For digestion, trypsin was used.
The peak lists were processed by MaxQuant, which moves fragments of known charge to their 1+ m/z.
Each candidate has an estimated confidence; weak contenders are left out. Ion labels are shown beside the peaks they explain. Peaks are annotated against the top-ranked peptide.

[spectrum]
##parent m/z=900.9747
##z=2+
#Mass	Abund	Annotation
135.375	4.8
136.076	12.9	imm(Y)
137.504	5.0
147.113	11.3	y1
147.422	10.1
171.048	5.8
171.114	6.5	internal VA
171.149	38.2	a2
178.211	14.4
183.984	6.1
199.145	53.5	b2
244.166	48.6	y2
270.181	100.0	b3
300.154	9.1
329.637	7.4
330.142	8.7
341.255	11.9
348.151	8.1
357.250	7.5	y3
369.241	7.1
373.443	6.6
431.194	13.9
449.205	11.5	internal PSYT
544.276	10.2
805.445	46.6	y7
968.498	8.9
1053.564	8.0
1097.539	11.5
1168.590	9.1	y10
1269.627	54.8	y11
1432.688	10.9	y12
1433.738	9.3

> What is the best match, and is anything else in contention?
- VVAVYTAEYPSYTIPK (firm, 99%)